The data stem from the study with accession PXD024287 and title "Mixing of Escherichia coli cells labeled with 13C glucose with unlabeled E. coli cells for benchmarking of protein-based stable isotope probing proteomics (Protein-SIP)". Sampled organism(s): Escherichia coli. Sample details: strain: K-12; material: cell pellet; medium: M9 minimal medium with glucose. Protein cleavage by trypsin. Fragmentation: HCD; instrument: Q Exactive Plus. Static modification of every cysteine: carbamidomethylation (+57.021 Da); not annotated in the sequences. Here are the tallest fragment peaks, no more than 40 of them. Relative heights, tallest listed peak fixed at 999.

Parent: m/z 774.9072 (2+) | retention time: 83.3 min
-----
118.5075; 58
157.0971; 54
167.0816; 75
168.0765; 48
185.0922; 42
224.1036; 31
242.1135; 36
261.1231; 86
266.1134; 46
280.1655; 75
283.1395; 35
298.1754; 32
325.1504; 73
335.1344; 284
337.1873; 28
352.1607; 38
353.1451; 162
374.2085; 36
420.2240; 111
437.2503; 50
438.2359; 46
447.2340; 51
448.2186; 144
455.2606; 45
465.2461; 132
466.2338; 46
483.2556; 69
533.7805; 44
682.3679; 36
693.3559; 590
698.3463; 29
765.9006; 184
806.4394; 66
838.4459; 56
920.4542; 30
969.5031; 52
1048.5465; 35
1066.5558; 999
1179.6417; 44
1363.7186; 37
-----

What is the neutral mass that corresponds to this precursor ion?
M = (m/z − 1.00728) × 2 = 1547.800 Da.

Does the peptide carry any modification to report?
None to report.

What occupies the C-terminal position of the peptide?
K (lysine).

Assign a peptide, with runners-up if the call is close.
1) QGPSLPYIPSGSFAK: 99%

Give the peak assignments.
1066.5558	y10
693.3559	y7
765.9006	precursor-H2O++
353.1451	b4-NH3
465.2461	b5-H2O
261.1231	int(PY)
280.1655	int(PSL-H2O)
167.0816	int(PS-H2O)
483.2556	b5
806.4394	y8
838.4459	b8-H2O
157.0971	int(PS-CO)
969.5031	y9
168.0765	b2-H2O
466.2338	b5-NH3
266.1134	b3-NH3
455.2606	a5
533.7805	y10++
1179.6417	y11
185.0922	int(PS)
352.1607	b4-H2O
1363.7186	y13
242.1135	int(GPS)
682.3679	y13++
374.2085	int(LPY)
1048.5465	y10-H2O
283.1395	b3
298.1754	int(PSL)
224.1036	int(GPS-H2O)

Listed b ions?
b3 and b5.

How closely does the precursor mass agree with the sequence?
+0.9 ppm, based on a calculated m/z of 774.9065.